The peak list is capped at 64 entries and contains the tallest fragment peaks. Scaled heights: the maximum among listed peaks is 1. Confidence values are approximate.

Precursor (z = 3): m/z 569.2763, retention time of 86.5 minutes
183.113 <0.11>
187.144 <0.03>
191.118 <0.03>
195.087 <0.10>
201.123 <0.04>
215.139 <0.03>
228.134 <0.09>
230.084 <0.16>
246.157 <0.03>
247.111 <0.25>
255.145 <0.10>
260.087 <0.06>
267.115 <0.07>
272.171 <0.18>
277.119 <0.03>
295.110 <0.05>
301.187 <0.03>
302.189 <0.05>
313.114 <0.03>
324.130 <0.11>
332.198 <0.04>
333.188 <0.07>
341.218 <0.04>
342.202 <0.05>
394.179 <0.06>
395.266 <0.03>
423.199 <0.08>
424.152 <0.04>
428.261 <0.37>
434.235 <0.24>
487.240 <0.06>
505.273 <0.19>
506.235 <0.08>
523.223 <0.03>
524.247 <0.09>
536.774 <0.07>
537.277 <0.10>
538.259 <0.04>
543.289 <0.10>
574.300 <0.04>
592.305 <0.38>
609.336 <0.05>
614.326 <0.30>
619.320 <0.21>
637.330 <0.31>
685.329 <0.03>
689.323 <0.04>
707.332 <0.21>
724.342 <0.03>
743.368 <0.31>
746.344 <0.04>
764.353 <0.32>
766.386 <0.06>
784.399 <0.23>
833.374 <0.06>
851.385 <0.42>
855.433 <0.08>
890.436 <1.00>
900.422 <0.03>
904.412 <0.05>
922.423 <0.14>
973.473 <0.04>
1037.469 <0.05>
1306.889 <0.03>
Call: GHEVTLFASGDSATSAR, very strong
PTMs: none | Mass error: +0.2 ppm | Cleavages seen: 14 of 16 | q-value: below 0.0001 | Protein match: Glycosyl transferase, group 1 family protein (CT0839, Q8KE51) | Protein positions: 39-55 | Protein's organism: Chlorobaculum tepidum | Residues the ladder does not order: G1-H2, A16-R17
Peak annotations: 183.113 int VT-H2O; 187.144 int TL-CO; 195.087 b2; 201.123 int VT; 215.139 int TL; 246.157 y2; 260.087 int SGD; 324.130 b3; 332.198 int LFA; 333.188 y3; 423.199 b4; 434.235 y4; 505.273 y5; 506.235 b5-H2O; 524.247 b5; 574.300 y6-H2O; 592.305 y6; 609.336 a6; 619.320 b6-H2O; 637.330 b6; 689.323 y7-H2O; 707.332 y7; 746.344 y8-H2O; 764.353 y8; 766.386 b7-H2O; 784.399 b7; 833.374 y9-H2O; 851.385 y9; 855.433 b8; 904.412 y10-H2O; 922.423 y10
Another precursor seems to contribute: VM[+15.9949]FEADGVPR (2+, m/z 568.77): 247.111 b2; 272.171 y2; 394.179 b3; 428.261 y4; 523.223 b4; 543.289 y5; 614.326 y6; 743.368 y7; 890.436 y8; 1037.469 y9

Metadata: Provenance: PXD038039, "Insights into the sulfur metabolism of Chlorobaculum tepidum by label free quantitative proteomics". The analysed material came from Chlorobaculum tepidum TLS. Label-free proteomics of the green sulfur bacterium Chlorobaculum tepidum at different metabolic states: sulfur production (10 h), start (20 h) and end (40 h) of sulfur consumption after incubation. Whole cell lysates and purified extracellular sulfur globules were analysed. Conditions of this sample: material: whole cell lysate; time: 40 hours post incubation. Enzymatic digestion was performed using trypsin. Method used for fragmentation: HCD.